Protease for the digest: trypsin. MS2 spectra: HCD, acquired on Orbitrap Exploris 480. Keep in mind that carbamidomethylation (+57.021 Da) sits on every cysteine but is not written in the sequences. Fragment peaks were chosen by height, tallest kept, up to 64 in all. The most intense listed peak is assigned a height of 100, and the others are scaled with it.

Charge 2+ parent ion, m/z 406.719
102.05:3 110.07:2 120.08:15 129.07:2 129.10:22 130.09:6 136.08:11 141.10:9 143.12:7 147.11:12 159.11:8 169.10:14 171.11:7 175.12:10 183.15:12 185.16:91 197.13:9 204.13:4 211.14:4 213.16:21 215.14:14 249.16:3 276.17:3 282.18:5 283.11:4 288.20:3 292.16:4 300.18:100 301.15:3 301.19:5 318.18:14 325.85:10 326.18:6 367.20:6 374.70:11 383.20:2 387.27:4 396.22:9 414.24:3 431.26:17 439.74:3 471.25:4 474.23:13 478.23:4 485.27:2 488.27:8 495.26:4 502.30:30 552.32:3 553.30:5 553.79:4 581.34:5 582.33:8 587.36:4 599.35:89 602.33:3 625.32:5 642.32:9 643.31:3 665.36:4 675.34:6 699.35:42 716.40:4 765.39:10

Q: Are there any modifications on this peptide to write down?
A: No reportable modification.

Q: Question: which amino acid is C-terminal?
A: Lysine, K.

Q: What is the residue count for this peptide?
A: It contains 7 residues.

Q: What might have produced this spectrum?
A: LGFQGYK - firm

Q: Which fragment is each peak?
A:
120.08: F immonium
129.10: y1-H2O
130.09: y1-NH3
136.08: Y immonium
143.12: a2
147.11: y1
171.11: b2
292.16: y2-H2O
318.18: b3
367.20: y3
478.23: y4-NH3
495.26: y4
642.32: y5
699.35: y6

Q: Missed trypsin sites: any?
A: No site was missed.

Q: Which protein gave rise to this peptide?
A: Glutamate decarboxylase (BT_2570, Q8A4M9, Bacteroides thetaiotaomicron), residues 332 to 338 (other genes whose proteins hold it: 11).

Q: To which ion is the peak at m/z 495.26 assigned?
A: Ion y4 is the peak at m/z 495.26: the last 4 residues (QGYK), charge 1+.

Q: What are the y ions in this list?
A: y1, y3, y4, y5 and y6.